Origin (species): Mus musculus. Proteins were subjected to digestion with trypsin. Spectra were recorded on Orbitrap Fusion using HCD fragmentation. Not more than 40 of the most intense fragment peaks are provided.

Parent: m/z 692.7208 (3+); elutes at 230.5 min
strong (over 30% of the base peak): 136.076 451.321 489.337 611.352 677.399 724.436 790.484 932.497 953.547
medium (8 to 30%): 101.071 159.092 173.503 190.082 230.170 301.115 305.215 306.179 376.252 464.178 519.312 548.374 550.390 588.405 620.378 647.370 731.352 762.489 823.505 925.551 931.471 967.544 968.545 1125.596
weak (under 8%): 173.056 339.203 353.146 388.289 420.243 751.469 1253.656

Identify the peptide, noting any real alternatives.
(tmtpro)-ALMGLYN(deam)GQVLC(cam)K(tmtpro), 0.95

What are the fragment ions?
451.321	y1
611.352	y2
306.179	y2^2
724.436	y3
823.505	y4
376.252	b1
489.337	b2
620.378	b3
677.399	b4
790.484	b5
953.547	b6
1125.596	b8
1253.656	b9
762.489	a5
925.551	a6
173.056	int. N(deam)G
301.115	int. N(deam)GQ
464.178	int. YN(deam)GQ
101.071	immonium Q
136.076	immonium Y
305.215	cleaved tag

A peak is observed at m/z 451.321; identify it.
The peak at m/z 451.321 comes from y1, that is, the last residue (K), charge 1+.

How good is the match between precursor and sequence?
m/z (calc) = 692.7208; error = +0.1 ppm.